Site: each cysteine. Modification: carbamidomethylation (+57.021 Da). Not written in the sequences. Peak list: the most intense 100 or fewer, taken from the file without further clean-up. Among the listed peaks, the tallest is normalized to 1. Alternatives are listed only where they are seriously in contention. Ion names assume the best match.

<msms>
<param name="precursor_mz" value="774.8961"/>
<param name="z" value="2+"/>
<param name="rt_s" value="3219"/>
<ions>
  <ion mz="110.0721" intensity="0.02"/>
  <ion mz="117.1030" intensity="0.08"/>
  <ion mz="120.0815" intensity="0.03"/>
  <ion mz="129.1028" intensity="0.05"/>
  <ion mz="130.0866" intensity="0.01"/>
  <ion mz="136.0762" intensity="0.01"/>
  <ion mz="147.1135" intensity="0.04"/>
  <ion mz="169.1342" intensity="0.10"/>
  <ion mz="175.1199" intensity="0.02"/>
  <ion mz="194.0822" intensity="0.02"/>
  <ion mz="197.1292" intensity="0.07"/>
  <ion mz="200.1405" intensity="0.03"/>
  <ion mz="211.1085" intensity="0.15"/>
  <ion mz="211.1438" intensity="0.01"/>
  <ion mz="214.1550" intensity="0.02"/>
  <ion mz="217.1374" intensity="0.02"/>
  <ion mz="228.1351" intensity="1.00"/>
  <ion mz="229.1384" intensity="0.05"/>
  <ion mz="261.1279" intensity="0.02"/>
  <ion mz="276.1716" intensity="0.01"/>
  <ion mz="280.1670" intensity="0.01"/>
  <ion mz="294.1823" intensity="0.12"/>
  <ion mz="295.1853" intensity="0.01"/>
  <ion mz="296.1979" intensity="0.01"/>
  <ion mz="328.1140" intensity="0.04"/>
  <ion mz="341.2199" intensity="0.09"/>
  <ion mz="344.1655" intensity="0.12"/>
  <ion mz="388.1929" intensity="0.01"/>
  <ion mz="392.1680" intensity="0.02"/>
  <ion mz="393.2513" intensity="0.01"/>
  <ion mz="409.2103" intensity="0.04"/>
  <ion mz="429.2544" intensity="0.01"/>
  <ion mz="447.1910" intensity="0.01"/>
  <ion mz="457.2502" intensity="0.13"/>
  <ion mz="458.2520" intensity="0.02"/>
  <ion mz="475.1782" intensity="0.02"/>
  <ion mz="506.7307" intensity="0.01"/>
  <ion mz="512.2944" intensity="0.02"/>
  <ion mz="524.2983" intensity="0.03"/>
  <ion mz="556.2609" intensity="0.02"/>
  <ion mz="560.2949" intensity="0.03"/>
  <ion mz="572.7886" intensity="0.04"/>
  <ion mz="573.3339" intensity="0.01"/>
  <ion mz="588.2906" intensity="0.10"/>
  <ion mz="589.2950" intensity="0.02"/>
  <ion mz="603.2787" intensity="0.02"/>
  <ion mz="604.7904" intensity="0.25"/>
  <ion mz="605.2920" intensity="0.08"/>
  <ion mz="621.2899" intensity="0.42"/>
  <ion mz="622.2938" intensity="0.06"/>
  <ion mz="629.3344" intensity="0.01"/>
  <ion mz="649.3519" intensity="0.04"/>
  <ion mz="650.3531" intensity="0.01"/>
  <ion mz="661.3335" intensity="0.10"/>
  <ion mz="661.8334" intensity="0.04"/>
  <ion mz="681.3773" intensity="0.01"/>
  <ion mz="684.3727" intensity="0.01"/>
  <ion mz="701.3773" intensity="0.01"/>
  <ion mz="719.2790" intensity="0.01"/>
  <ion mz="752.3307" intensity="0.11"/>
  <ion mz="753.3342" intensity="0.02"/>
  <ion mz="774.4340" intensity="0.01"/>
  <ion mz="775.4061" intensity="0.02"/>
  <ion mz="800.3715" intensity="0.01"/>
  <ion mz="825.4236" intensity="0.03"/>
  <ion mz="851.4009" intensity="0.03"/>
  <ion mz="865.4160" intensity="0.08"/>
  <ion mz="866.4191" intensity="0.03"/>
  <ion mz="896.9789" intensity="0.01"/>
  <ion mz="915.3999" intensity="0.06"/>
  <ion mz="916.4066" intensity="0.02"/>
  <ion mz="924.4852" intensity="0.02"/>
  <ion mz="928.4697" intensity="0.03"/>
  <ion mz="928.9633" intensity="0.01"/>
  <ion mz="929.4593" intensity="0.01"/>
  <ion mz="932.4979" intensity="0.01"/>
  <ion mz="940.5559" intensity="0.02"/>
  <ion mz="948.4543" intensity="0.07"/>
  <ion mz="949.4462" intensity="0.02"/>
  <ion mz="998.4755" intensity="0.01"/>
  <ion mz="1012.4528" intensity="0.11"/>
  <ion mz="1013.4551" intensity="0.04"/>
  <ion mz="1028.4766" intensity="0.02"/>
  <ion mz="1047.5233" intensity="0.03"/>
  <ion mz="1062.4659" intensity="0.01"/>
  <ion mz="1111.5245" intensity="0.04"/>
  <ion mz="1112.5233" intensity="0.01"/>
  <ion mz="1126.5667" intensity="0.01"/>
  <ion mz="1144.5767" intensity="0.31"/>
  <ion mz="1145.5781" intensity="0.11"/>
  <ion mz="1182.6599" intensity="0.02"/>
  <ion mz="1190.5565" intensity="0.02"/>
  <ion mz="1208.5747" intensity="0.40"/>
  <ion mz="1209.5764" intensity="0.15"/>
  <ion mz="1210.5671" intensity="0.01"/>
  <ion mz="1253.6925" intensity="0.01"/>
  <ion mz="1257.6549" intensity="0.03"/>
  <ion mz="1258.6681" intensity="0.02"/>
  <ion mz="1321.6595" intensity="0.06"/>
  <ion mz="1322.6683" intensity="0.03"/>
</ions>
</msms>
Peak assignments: y1 +K at 147.1135, y2 +F at 294.1823, y3 +D at 409.2103, y5 +PD at 621.2899, y6 +M at 752.3307, y7 +L at 865.4160, y8 +M[Oxidation] at 1012.4528, y8(2+) at 506.7307, y9 +V at 1111.5245, y9(2+) at 556.2609, y10 +P at 1208.5747, y10(2+) at 604.7904, y11 +I at 1321.6595, y11(2+) at 661.3335, b2 +VQ at 228.1351, b3 +I at 341.2199, b6 +PVM[Oxidation] at 684.3727, y1-H2O at 129.1028, y1-NH3 at 130.0866, y2-H2O at 276.1716, y5-H2O at 603.2787, y8-CH4SO at 948.4543, y9-CH4SO at 1047.5233, y10-CH4SO at 1144.5767, y10-H2O at 1190.5565, y10-CH4SO(2+) at 572.7886, y11-CH4SO at 1257.6549, y11-CH4SO(2+) at 629.3344, b2-NH3 at 211.1085, a2 at 200.1405, int. PV-CO at 169.1342, int. PV at 197.1292, int. IP at 211.1438, int. M[Oxidation]L at 261.1279, int. PDD at 328.1140, int. PVM[Oxidation] at 344.1655, int. M[Oxidation]LM at 392.1680, int. IPVM[Oxidation] at 457.2502, int. PVM[Oxidation]LM at 588.2906, imm(F) at 120.0815, b2 isotope at 229.1384, y2 isotope at 295.1853, int. IPVM[Oxidation] isotope at 458.2520, int. PVM[Oxidation]LM isotope at 589.2950, y10(2+) isotope at 605.2920, y5 isotope at 622.2938, y11(2+) isotope at 661.8334, y6 isotope at 753.3342, y7 isotope at 866.4191, y8 isotope at 1013.4551, y9 isotope at 1112.5233, y10-CH4SO isotope at 1145.5781, y10 isotope at 1209.5764, y11-CH4SO isotope at 1258.6681, y11 isotope at 1322.6683
Assignment: VQIPVM[Oxidation]LMPDDFK
Assignment confidence: 0.99
Alternative assignments: nothing close
Mods: oxidation on M6
Monoisotopic mass: 1547.7728 Da
Matched intensity: 85%
Cleavages seen: 10 of 12
Observed mass: 1547.778 Da
Residues whose order the peaks leave open: V1-Q2, P9-D10

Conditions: The sample originates from Homo sapiens. Fragmented by HCD.